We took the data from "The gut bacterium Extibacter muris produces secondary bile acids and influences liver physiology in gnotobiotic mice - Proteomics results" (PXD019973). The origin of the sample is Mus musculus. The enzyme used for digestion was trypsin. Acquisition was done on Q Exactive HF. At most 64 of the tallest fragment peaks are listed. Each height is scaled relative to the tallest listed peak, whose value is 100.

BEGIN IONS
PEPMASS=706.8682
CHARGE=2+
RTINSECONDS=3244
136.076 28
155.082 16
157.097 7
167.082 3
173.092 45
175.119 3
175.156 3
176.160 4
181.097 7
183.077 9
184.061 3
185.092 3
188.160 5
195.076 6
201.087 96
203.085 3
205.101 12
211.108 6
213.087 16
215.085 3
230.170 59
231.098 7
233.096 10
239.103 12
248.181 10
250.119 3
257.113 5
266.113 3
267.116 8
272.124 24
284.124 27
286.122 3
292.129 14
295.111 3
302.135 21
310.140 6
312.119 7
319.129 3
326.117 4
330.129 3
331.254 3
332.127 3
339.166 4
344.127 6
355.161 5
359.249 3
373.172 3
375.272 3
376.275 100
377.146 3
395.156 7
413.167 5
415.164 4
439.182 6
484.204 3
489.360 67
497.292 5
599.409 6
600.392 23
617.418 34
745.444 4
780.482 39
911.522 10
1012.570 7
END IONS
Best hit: AEAETMYQIK(tmt), 0.99
PTMs: a TMT 6/10/11-plex tag on K10
Monoisotopic mass: 1411.7220 Da
Precursor mass error: -0.1 ppm
Share of listed intensity explained: 79%
Bond coverage: 8 of 9
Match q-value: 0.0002
Protein: Keratin, type II cytoskeletal 8 (Krt8, P11679)
Protein positions: 282-291
Organism: Mus musculus
Order taken from the database: A1-E2
Assignments: immonium Y (136.076), a2 (173.092), b2-H2O (183.077), b2 (201.087), internal TM-CO (205.101), internal ET-H2O (213.087), internal TM-H2O (215.085), cleaved tag (230.170), internal ET (231.098), internal TM (233.096), internal MY-CO (267.116), b3 (272.124), internal AET-H2O (284.124), internal YQ (292.129), internal MY (295.111), internal AET (302.135), internal EAE-H2O (312.119), internal EAE (330.129), y1-NH3 (359.249), y1 (376.275), b5-H2O (484.204), y2 (489.360), y3-H2O (599.409), y3-NH3 (600.392), y3 (617.418), y4 (780.482), y5 (911.522), y6 (1012.570)